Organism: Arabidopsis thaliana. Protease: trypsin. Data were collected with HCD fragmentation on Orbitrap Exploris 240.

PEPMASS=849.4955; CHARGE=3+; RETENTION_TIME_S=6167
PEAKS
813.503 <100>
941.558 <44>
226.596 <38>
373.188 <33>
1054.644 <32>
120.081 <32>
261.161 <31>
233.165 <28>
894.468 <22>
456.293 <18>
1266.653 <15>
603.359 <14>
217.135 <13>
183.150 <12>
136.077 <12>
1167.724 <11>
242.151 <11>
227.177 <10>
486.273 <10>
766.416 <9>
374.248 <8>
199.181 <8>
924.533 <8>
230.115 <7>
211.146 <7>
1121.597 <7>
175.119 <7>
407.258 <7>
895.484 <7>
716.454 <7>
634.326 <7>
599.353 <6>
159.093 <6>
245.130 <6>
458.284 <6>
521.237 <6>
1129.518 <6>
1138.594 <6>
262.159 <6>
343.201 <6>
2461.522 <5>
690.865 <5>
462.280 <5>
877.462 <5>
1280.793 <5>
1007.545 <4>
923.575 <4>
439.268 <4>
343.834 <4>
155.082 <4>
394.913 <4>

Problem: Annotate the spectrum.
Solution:
175.119: y1
456.293: y4
716.454: y6
813.503: y7
407.258: y7(2+)
941.558: y8
1054.644: y9
1167.724: y10
1280.793: y11
261.161: b2
374.248: b3
603.359: b5
766.416: b6
894.468: b7
1138.594: b9
1266.653: b10
439.268: y4-NH3
924.533: y8-NH3
877.462: b7-NH3
233.165: a2
183.150: internal-PL-CO
199.181: internal-II-CO
211.146: internal-PL
217.135: internal-PF-CO
227.177: internal-II
230.115: internal-TQ
242.151: internal-QI
245.130: internal-PF
343.201: internal-ITQ
373.188: internal-QPF
486.273: internal-PFQI
521.237: internal-TQYQ
599.353: internal-PFQIL
120.081: F immonium
136.077: Y immonium

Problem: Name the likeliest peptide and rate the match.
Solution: FIITQYQPFQILIQPLFPAIR (confidence 99%)

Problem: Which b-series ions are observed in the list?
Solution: b2, b3, b5, b6, b7, b9 and b10.

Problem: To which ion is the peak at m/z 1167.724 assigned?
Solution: m/z 1167.724: y10, the last 10 residues (LIQPLFPAIR), charge 1+.

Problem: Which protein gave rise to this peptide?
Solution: Protein TIC 20-v, chloroplastic (TIC20-V, Q9FM67), residues 82 to 102 (shared; other genes: 1).

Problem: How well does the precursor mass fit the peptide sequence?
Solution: The theoretical value, m/z 849.4893, yields a relative error of +7.3 ppm.